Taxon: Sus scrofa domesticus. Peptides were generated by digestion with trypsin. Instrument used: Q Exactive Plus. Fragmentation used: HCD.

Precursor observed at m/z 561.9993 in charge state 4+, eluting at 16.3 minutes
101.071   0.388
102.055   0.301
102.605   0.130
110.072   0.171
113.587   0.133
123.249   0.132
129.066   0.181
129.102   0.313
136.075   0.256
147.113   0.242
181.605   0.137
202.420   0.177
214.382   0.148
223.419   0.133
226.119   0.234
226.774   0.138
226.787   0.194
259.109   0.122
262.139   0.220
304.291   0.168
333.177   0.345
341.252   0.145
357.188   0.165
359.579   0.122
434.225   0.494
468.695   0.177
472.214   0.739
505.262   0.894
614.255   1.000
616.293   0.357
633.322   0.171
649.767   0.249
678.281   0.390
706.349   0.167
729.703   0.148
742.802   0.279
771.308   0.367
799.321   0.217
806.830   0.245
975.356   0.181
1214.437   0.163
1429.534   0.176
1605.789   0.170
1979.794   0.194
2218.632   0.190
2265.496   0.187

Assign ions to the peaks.
101.071 (Q immonium), 102.055 (E immonium), 110.072 (H immonium), 129.066 (AG internal), 129.102 (y1-H2O), 136.075 (Y immonium), 147.113 (y1), 262.139 (y2), 333.177 (y3), 357.188 (b3), 434.225 (y4), 468.695 (b8(2+)), 472.214 (b4), 505.262 (y5), 614.255 (b10(2+)), 616.293 (y6-NH3), 633.322 (y6), 649.767 (b11(2+)), 678.281 (b12(2+)), 742.802 (b13(2+)), 771.308 (b14(2+)), 799.321 (b7), 806.830 (b15(2+))

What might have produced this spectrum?
READPDDHYQAGEGAQATADK
Confidence: 99%